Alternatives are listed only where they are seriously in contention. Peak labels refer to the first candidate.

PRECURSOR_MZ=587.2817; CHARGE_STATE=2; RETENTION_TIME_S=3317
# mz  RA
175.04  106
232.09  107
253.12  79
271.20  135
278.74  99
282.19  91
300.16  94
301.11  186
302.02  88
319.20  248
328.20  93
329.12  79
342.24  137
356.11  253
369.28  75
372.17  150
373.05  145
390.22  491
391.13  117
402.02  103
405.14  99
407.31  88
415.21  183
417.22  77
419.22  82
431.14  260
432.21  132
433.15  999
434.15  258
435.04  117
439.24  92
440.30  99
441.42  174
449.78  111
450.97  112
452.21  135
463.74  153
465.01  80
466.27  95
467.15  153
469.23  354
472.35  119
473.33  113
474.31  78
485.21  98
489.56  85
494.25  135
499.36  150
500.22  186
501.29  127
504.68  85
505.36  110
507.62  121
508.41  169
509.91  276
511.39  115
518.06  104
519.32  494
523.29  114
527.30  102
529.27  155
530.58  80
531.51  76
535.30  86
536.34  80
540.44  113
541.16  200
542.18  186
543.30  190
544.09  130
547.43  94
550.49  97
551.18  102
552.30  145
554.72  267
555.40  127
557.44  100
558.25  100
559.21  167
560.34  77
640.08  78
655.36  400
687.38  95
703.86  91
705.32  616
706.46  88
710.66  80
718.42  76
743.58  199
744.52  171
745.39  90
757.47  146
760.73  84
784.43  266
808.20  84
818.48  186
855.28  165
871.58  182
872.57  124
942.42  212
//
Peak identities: 175.04: y1 +R; 232.09: y2 +G; 319.20: y3 +S; 390.22: y4 +A; 519.32: y5 +E; 705.32: y7 +DA; 818.48: y8 +L; 356.11: b3 +(-17.03)-QMI; 469.23: b4 +L; 655.36: b6 +DA; 784.43: b7 +E; 942.42: b9 +AS; 372.17: y4-H2O; 452.21: b4-NH3; 328.20: a3; 391.13: y4+i; 706.46: y7+i
Sequence: (-17.03)-QMILDAEASGR
P(correct): 98%
Modifications: cyclisation to pyroglutamate on the N-terminus
Calculated monoisotopic mass: 1172.5496 Da
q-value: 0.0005
Neutral mass: 1172.549 Da

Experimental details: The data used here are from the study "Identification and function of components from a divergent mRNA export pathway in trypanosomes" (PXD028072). Taxon: Trypanosoma cruzi Dm28c. Conditions of this sample: strain: Dm28c; treatment: pull-down bait TceIF4AIII. The protease here was trypsin. Tandem mass spectra were obtained on LTQ Orbitrap XL ETD. The fragment scans are low resolution (about ±0.5 m/z).